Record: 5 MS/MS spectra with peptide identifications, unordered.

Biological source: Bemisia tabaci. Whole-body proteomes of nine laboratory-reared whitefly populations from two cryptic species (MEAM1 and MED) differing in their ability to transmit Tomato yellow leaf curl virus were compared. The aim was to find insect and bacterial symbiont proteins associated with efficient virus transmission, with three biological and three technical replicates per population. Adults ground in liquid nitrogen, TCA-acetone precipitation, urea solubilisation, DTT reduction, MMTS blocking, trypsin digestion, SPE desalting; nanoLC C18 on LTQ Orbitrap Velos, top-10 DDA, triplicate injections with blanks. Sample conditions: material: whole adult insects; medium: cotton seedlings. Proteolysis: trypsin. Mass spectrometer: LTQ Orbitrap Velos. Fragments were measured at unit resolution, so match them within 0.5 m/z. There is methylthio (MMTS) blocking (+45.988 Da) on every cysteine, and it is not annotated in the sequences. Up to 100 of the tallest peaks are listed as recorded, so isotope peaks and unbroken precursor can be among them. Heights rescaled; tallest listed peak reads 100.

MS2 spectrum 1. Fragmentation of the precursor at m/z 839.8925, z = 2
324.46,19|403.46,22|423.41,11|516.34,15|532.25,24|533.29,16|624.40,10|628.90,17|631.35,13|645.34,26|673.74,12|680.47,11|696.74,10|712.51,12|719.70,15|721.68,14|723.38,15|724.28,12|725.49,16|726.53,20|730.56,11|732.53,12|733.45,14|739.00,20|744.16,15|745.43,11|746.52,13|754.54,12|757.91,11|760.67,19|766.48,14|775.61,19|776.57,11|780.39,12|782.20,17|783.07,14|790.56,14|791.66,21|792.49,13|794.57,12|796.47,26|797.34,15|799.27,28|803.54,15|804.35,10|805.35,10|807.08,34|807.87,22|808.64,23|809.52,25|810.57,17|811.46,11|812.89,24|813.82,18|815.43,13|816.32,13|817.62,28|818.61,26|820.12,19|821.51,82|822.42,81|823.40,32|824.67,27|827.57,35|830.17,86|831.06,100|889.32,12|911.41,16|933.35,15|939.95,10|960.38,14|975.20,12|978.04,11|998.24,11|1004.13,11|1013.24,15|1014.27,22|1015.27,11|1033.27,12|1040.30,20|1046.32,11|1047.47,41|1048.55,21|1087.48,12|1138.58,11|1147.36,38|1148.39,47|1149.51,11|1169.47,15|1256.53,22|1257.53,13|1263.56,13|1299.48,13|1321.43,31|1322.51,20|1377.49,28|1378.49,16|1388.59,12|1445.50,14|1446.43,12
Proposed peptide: SNVNDTSDTVEIIDR via the M+1 peak - 0.90
Molecular formula: C67H112N20O30
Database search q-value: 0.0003
Protein's organism: Bemisia tabaci
Fragment assignments: {"516.34": "y4", "645.34": "y5", "423.41": "y7^2", "960.38": "y8", "1047.47": "y9", "1148.39": "y10", "1263.56": "y11", "1377.49": "y12", "739.00": "y13^2", "631.35": "b6", "1033.27": "b10", "1388.59": "b13", "830.17": "precursor-18^2", "1048.55": "y9 M+1", "1149.51": "y10 M+1", "1378.49": "y12 M+1"}

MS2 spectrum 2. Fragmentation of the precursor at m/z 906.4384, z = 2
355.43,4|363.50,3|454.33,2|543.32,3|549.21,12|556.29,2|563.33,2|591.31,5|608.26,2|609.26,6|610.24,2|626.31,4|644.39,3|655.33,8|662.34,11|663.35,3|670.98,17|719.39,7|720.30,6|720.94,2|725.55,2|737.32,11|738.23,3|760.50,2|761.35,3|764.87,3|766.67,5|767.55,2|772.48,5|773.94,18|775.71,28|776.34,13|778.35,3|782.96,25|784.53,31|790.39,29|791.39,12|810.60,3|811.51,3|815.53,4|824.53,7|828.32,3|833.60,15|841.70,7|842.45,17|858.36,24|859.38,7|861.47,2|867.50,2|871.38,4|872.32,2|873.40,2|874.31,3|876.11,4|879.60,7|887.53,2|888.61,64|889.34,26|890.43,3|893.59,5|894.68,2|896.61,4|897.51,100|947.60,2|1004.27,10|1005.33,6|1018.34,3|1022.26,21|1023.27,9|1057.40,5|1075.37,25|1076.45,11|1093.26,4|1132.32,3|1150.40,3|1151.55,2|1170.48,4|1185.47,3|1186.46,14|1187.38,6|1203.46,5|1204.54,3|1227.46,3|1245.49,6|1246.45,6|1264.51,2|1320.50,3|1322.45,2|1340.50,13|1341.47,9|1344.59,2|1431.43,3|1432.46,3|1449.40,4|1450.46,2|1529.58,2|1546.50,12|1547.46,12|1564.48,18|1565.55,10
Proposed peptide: EDQVHQGLDKLGEDTK - 0.99
Molecular formula: C75H122N22O30
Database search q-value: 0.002
Protein's organism: Bemisia tabaci
Fragment assignments: {"549.21": "y5", "662.34": "y6", "790.39": "y7", "1018.34": "y9", "1075.37": "y10", "1203.46": "y11", "1340.50": "y12", "670.98": "y12^2", "784.53": "y14^2", "609.26": "b5", "737.32": "b6", "1022.26": "b9", "1150.40": "b10", "1320.50": "b12", "1564.48": "b14", "782.96": "b14^2", "1057.40": "y10-18", "1185.47": "y11-18", "1186.46": "y11-17", "776.34": "b7-18", "889.34": "b8-18", "1004.27": "b9-18", "1132.32": "b10-18", "1245.49": "b11-18", "1546.50": "b14-18", "897.51": "precursor-18^2", "610.24": "b5 M+1", "663.35": "y6 M+1", "738.23": "b6 M+1", "791.39": "y7 M+1", "1023.27": "b9 M+1", "1076.45": "y10 M+1", "1151.55": "b10 M+1", "1187.38": "y11-17 M+1", "1204.54": "y11 M+1", "1341.47": "y12 M+1", "1547.46": "b14-18 M+1", "1565.55": "b14 M+1"}

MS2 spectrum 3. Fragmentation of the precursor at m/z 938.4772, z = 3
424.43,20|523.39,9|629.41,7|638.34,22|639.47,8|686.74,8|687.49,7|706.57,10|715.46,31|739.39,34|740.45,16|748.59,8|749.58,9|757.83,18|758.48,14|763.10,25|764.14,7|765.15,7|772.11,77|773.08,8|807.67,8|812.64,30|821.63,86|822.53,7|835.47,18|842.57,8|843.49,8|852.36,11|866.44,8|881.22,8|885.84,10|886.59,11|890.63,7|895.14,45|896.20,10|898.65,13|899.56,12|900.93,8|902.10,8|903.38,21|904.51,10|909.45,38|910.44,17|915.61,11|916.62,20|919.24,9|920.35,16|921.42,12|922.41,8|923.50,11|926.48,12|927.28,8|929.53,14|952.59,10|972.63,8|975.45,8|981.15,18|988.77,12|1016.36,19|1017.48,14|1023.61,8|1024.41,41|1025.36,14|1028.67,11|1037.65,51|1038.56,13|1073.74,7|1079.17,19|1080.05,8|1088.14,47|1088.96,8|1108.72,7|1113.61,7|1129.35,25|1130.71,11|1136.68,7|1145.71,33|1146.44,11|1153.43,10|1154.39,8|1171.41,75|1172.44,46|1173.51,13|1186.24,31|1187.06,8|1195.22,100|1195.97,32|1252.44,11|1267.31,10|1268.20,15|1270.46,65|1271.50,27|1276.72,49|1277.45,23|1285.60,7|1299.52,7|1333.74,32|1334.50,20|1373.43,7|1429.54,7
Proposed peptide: RGDTPYGGVLLQDGIVFDGLTDVYNK via the M+1 peak - 0.90
Molecular formula: C126H194N32O41
Protein's organism: Bemisia tabaci
Fragment assignments: {"523.39": "y4", "638.34": "y5", "739.39": "y6", "852.36": "y7", "909.45": "y8", "1024.41": "y9", "1171.41": "y10", "1270.46": "y11", "842.57": "y15^2", "903.38": "b9", "1016.36": "b10", "1129.35": "b11", "629.41": "b12^2", "686.74": "b13^2", "1429.54": "b14", "715.46": "b14^2", "772.11": "b15^2", "821.63": "b16^2", "895.14": "b17^2", "952.59": "b18^2", "981.15": "b19^2", "1037.65": "b20^2", "1088.14": "b21^2", "1145.71": "b22^2", "1195.22": "b23^2", "1276.72": "b24^2", "1333.74": "b25^2", "1153.43": "y10-18", "1028.67": "b20-18^2", "1079.17": "b21-18^2", "1136.68": "b22-18^2", "1186.24": "b23-18^2", "639.47": "y5 M+1", "740.45": "y6 M+1", "904.51": "b9 M+1", "910.44": "y8 M+1", "1017.48": "b10 M+1", "1025.36": "y9 M+1", "1154.39": "y10-18 M+1", "1172.44": "y10 M+1", "1271.50": "y11 M+1"}

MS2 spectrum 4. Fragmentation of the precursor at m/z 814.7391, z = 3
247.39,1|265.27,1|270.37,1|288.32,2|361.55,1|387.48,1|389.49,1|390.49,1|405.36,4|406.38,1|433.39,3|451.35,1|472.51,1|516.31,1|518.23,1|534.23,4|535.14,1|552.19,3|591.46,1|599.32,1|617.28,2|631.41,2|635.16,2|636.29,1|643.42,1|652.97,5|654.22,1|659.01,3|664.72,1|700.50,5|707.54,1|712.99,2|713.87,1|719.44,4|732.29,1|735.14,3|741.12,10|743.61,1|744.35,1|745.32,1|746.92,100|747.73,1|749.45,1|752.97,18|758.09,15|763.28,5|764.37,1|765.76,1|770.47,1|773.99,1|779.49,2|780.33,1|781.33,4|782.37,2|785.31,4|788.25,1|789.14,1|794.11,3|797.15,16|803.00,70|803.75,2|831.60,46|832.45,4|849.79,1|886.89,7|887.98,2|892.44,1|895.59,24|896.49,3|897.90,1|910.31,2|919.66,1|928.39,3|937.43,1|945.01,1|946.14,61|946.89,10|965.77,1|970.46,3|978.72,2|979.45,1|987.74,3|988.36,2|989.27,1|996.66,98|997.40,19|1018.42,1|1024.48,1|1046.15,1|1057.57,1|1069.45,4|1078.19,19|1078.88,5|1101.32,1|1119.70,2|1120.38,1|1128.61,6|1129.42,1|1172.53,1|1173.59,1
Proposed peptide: ADTYTTQFDNIDLEAILKNEK - 0.99
Molecular formula: C107H168N26O39
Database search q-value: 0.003
Fragment assignments: {"700.50": "y12^2", "758.09": "y13^2", "831.60": "y14^2", "895.59": "y15^2", "946.14": "y16^2", "996.66": "y17^2", "1078.19": "y18^2", "1128.61": "y19^2", "752.97": "y19^3", "552.19": "b5", "781.33": "b7", "928.39": "b8", "746.92": "y19-18^3", "534.23": "b5-18", "763.28": "b7-18", "741.12": "b13-18^2", "535.14": "b5-18 M+1", "764.37": "b7-18 M+1", "782.37": "b7 M+1"}

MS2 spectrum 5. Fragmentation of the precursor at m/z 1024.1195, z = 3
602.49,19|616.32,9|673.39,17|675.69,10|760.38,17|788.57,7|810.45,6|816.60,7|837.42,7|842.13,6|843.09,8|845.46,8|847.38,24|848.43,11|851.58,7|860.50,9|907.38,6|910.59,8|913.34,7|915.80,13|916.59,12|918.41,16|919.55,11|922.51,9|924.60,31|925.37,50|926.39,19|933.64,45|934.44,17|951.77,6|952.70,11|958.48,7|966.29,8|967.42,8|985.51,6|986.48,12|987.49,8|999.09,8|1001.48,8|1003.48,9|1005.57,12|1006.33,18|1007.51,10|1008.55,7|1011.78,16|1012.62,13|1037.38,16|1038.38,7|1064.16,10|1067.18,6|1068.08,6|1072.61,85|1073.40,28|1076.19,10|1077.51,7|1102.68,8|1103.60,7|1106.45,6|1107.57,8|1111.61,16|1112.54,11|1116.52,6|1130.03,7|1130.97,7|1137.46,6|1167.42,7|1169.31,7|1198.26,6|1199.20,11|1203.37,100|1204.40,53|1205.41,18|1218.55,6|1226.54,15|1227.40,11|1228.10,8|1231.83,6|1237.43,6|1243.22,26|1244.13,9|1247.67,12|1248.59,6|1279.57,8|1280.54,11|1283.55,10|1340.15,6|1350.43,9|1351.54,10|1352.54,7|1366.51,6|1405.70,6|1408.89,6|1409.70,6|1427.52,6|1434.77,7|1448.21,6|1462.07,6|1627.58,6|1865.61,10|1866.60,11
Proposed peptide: SKGAFGDFDPGFGSGFGSFPSTASSGPGASER via the M+2 peak - 0.90
Molecular formula: C135H190N36O47
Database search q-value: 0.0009
Protein's organism: Bemisia tabaci
Fragment assignments: {"616.32": "y6", "673.39": "y7", "760.38": "y8", "847.38": "y9", "918.41": "y10", "1106.45": "y12", "602.49": "y13^2", "1072.61": "y23^2", "1130.03": "y24^2", "810.45": "b8", "925.37": "b9", "1226.54": "b12", "1283.55": "b13", "1427.52": "b15", "933.64": "b19^2", "1076.19": "b22^2", "1111.61": "b23^2", "1001.48": "y11-18", "986.48": "y21-18^2", "1280.54": "y27-18^2", "907.38": "b9-18", "924.60": "b19-18^2", "1102.68": "b23-18^2", "1203.37": "y25^2 or y13", "848.43": "y9 M+1", "919.55": "y10 M+1", "926.39": "b9 M+1", "1227.40": "b12 M+1"}